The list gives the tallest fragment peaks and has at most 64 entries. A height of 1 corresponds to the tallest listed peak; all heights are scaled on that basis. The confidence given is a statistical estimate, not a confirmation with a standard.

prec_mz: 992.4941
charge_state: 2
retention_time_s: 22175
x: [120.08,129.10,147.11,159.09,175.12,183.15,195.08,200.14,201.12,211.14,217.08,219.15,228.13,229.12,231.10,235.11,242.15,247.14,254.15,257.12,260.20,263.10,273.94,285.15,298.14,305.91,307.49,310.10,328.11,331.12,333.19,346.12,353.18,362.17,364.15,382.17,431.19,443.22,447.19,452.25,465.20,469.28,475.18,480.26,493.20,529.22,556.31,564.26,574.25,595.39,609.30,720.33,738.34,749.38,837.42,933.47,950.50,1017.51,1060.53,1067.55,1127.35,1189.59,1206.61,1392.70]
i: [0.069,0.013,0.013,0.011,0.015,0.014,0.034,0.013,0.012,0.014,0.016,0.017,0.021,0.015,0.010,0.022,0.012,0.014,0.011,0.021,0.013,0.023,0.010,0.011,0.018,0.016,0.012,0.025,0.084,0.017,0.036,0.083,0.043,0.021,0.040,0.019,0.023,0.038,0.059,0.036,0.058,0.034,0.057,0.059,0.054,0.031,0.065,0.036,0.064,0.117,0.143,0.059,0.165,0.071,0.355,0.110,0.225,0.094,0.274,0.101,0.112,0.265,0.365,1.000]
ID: ETDFVSVQQIVEEFWK (99%)
Modifications: none | Intensity explained: 78% | Source protein: phosphoglucomutase (alpha-D-glucose-1,6-bisphosphate-dependent) (BN1205_033350, A0A0F7USE7) | Position in protein: 472-487 | Precursor neutral mass: 1982.974 Da
Peaks accounted for:
120.08 → immonium F
129.10 → y1-H2O
147.11 → y1
159.09 → immonium W
200.14 → int(VQ-CO)
201.12 → int(VE-CO)
217.08 → int(TD)
219.15 → int(FV-CO)
228.13 → int(VQ)
229.12 → int(VE)
231.10 → b2
235.11 → int(DF-CO)
242.15 → int(QI)
247.14 → int(FV)
257.12 → int(QQ)
263.10 → int(DF)
328.11 → b3-H2O
333.19 → y2
346.12 → b3
362.17 → int(DFV)
364.15 → int(TDF)
465.20 → a4
469.28 → int(VQQI)
475.18 → b4-H2O
480.26 → y3
493.20 → b4
574.25 → b5-H2O
609.30 → y4
720.33 → y5-H2O
738.34 → y5
837.42 → y6
933.47 → y7-NH3
950.50 → y7
1060.53 → y8-H2O
1189.59 → y9-NH3
1206.61 → y9
1392.70 → y11

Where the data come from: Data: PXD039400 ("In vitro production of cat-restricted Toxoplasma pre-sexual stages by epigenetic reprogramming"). Organisms in this study: Homo sapiens and Toxoplasma gondii RH. Sample details: strain: RH AP2XII-1 mAID / AP2XI-2 mAID; material: infected human foreskin fibroblast cells; genotype: AP2XII-1 and AP2XI-2 conditional double knockdown (auxin-inducible degron); treatment: indole-3-acetic acid (AP2 depletion); time: 48 h; medium: DMEM with 10% fetal bovine serum. The protein sample was treated with trypsin for digestion. MS instrument: Q Exactive HF.